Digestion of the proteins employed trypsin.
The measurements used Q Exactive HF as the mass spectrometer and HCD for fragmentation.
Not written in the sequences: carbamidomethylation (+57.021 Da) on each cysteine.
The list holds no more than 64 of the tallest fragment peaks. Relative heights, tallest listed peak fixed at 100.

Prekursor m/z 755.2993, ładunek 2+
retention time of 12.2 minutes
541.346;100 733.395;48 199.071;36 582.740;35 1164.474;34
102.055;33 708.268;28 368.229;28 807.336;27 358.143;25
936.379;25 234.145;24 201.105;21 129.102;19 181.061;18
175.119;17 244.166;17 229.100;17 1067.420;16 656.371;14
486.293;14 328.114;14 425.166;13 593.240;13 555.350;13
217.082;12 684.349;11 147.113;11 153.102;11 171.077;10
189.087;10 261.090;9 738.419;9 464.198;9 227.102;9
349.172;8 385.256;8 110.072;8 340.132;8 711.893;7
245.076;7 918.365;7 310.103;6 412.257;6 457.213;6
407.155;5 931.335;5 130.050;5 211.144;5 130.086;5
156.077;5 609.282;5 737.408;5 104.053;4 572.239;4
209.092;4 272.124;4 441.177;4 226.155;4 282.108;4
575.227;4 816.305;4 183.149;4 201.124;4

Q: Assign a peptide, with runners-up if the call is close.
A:
#1 ESEPMEVDEDDSK: 99%

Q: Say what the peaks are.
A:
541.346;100 [?] 733.395;48 [?] 199.071;36 [b2-H2O] 582.740;35 [y10 2+] 1164.474;34 [y10]
102.055;33 [a1] 708.268;28 [y6] 368.229;28 [?] 807.336;27 [y7] 358.143;25 [int. EPM]
936.379;25 [y8] 234.145;24 [y2] 201.105;21 [int. PM-CO] 129.102;19 [y1-H2O] 181.061;18 [?]
175.119;17 [?] 244.166;17 [?] 229.100;17 [int. PM] 1067.420;16 [y9] 656.371;14 [?]
486.293;14 [?] 328.114;14 [b3-H2O] 425.166;13 [b4-H2O] 593.240;13 [y5] 555.350;13 [?]
217.082;12 [b2] 684.349;11 [?] 147.113;11 [y1] 153.102;11 [?] 171.077;10 [?]
189.087;10 [a2] 261.090;9 [int. ME] 738.419;9 [?] 464.198;9 [y4] 227.102;9 [int. EP]
349.172;8 [y3] 385.256;8 [?] 110.072;8 [?] 340.132;8 [int. EPM-H2O] 711.893;7 [?]
245.076;7 [int. DE] 918.365;7 [y8-H2O] 310.103;6 [?] 412.257;6 [?] 457.213;6 [int. PMEV]
407.155;5 [?] 931.335;5 [?] 130.050;5 [?] 211.144;5 [?] 130.086;5 [y1-NH3]
156.077;5 [?] 609.282;5 [?] 737.408;5 [?] 104.053;4 [immonium M] 572.239;4 [int. PMEVD]
209.092;4 [int. EP-H2O] 272.124;4 [?] 441.177;4 [?] 226.155;4 [?] 282.108;4 [?]
575.227;4 [y5-H2O] 816.305;4 [?] 183.149;4 [?] 201.124;4 [?]